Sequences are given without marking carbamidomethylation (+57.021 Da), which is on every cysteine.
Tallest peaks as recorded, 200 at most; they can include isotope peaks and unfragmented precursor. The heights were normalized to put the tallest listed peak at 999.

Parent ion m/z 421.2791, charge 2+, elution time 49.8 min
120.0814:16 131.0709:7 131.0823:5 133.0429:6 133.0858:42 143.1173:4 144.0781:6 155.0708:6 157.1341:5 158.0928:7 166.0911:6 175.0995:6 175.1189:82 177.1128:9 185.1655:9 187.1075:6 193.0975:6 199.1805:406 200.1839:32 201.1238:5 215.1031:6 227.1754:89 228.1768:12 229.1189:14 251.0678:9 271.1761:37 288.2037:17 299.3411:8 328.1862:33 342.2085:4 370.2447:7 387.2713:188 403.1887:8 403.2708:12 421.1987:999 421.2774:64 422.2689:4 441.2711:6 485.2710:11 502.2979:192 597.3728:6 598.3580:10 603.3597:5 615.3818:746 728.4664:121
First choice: LIIDVIR, probability 99%
PTMs: none; Cleavages seen: 6 of 6; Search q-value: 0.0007; Protein: Ras GTPase-activating-like protein IQGAP2 (IQGAP2, Q13576); Position in protein: 1306-1312; Order not fixed by the main ion series: none
Peaks accounted for:
y1-NH3: 158.0928
y1: 175.1189
internal DV-CO: 187.1075
a2: 199.1805
a2 isotope: 200.1839
internal ID-CO: 201.1238
internal DV: 215.1031
b2: 227.1754
b2 isotope: 228.1768
internal ID: 229.1189
y2-NH3: 271.1761
y2: 288.2037
internal IDV: 328.1862
y3-NH3: 370.2447
y3: 387.2713
p^2+: 421.2774
internal IIDV: 441.2711
y4-NH3: 485.2710
y4: 502.2979
y5-H2O: 597.3728
y5-NH3: 598.3580
y5: 615.3818
y6: 728.4664

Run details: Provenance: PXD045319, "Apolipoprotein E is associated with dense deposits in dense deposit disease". Sample: Homo sapiens. Sample details: material: laser-microdissected glomeruli (FFPE kidney biopsy). Protein digestion was performed with trypsin.